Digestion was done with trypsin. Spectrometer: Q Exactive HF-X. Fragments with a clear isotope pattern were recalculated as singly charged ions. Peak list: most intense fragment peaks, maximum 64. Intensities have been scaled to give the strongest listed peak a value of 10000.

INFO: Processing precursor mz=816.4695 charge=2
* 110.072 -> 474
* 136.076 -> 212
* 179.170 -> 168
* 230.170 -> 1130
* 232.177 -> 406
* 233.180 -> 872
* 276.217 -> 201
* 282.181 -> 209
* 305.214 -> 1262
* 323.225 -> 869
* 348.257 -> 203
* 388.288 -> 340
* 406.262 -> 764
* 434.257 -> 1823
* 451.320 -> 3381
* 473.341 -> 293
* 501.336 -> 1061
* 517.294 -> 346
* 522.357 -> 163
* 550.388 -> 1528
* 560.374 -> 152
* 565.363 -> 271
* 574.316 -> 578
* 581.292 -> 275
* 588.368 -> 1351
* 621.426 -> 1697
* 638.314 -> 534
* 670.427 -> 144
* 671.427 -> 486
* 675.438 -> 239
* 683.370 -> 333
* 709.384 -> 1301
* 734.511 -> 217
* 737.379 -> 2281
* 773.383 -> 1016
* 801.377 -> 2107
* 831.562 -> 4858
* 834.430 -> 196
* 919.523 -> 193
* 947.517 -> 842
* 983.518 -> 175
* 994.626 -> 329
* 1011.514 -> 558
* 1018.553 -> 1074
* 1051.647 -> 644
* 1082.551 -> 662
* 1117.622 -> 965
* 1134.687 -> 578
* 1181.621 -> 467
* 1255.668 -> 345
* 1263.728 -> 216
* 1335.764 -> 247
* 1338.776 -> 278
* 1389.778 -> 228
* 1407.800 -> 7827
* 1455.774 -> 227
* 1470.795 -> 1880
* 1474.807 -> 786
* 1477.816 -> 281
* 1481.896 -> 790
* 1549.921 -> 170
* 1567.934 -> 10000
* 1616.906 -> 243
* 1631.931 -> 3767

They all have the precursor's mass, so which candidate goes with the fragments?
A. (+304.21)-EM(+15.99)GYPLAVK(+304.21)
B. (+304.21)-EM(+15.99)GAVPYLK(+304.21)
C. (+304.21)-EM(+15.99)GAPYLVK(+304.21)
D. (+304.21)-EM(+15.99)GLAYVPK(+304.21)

Answer: A
The matched b and y ions number 14 for A, 7 for B, 9 for C and 7 for D.

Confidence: firm
Peak annotations:
831.562	y5
1631.931	parent
451.320	y1
737.379	b4-CH4SO
801.377	b4
434.257	b1
621.426	y3
550.388	y2
305.214	intact tag
1018.553	b7-CH4SO
773.383	a4
1117.622	b8-CH4SO
947.517	b6-CH4SO
406.262	a1
1082.551	b7
1051.647	y7
574.316	b3-CH4SO
1134.687	y8-CH4SO
1011.514	b6
638.314	b3
1181.621	b8
517.294	b2-CH4SO
994.626	y6
581.292	b2
734.511	y4
136.076	imm(Y)
282.181	internal PLA
834.430	b5-CH4SO
983.518	a6